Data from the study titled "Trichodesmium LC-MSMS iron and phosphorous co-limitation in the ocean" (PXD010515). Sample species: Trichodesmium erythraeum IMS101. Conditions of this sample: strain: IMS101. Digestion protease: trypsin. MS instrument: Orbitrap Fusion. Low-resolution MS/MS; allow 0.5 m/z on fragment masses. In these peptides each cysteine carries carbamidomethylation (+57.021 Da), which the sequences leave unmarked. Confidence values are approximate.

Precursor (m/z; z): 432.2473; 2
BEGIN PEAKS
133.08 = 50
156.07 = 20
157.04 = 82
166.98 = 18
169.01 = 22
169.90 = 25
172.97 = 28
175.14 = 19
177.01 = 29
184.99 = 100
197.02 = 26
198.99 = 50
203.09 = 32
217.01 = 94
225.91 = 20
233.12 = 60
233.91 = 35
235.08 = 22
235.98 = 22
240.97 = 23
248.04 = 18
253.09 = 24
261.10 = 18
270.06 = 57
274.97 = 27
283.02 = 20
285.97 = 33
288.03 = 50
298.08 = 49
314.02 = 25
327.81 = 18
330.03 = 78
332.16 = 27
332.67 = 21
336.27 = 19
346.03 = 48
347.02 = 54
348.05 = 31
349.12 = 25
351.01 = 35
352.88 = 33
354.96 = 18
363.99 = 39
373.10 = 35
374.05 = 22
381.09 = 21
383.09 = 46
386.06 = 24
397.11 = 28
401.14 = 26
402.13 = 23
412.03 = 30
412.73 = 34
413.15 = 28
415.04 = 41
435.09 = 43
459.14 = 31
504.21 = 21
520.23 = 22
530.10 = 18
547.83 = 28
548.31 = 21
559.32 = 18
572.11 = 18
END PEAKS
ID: ALIFSEIA (confidence 0.80)
Peak identities:
BEGIN PEAKS
133.08 = 50 (?)
156.07 = 20 (?)
157.04 = 82 (a2+)
166.98 = 18 (b2-H2O+)
169.01 = 22 (?)
169.90 = 25 (?)
172.97 = 28 (?)
175.14 = 19 (?)
177.01 = 29 (?)
184.99 = 100 (b2+)
197.02 = 26 (?)
198.99 = 50 (?)
203.09 = 32 (y2+)
217.01 = 94 (?)
225.91 = 20 (?)
233.12 = 60 (?)
233.91 = 35 (?)
235.08 = 22 (?)
235.98 = 22 (?)
240.97 = 23 (?)
248.04 = 18 (?)
253.09 = 24 (?)
261.10 = 18 (?)
270.06 = 57 (a3+)
274.97 = 27 (?)
283.02 = 20 (?)
285.97 = 33 (?)
288.03 = 50 (?)
298.08 = 49 (b3+)
314.02 = 25 (?)
327.81 = 18 (?)
330.03 = 78 (?)
332.16 = 27 (y3+)
332.67 = 21 (?)
336.27 = 19 (?)
346.03 = 48 (?)
347.02 = 54 (?)
348.05 = 31 (?)
349.12 = 25 (?)
351.01 = 35 (?)
352.88 = 33 (?)
354.96 = 18 (?)
363.99 = 39 (?)
373.10 = 35 (?)
374.05 = 22 (?)
381.09 = 21 (?)
383.09 = 46 (?)
386.06 = 24 (?)
397.11 = 28 (?)
401.14 = 26 (?)
402.13 = 23 (?)
412.03 = 30 (?)
412.73 = 34 (?)
413.15 = 28 (?)
415.04 = 41 (?)
435.09 = 43 (?)
459.14 = 31 (?)
504.21 = 21 (?)
520.23 = 22 (?)
530.10 = 18 (?)
547.83 = 28 (?)
548.31 = 21 (?)
559.32 = 18 (?)
572.11 = 18 (?)
END PEAKS